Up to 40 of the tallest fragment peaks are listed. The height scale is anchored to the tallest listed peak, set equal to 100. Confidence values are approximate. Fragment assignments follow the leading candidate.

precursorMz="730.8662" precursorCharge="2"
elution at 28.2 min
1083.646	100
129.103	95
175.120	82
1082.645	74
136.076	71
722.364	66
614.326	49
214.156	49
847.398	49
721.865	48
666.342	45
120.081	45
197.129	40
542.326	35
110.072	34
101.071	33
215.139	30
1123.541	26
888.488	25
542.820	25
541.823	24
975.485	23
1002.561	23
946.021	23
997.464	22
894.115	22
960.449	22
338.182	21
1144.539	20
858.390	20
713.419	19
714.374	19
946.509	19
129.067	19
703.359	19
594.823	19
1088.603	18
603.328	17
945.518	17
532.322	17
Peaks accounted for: 175.120 is y1 | 136.076 is Imm-Y | 722.364 is prec-H2O++ 13C | 614.326 is y4 | 847.398 is b7 | 721.865 is prec-H2O++ | 666.342 is y10++ | 120.081 is Imm-F | 1123.541 is b9 | 997.464 is y7-NH3 | 338.182 is y2 | 1144.539 is y8-NH3 | 858.390 is y6 | 603.328 is b5
Sequence: EGLFREDLYYR
Est. probability: 98%
Other contenders: nothing close
Modifications: none
Elemental formula: C67H97N17O20
Share of listed intensity explained: 41%
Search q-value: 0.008
Source protein: HTH-type transcriptional regulatory protein TyrR (SAMN02745219_03249, A0A1M6LVB2)
Position in protein: 399-409
Neutral mass: 1459.718 Da
Order not shown by the fragments: G2-R5, E6-D7, L8-Y9

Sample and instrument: The sample under study is from Desulfofundulus sp. TPOSR. Sample details: strain: TPOSR (DSM 110707); genome: GCF_011393055.1; material: cells; treatment: lactate (20 mM) as electron donor; time: mid-exponential phase. Cleaved with trypsin. Fragmentation by HCD; spectra measured on Orbitrap Exploris 480.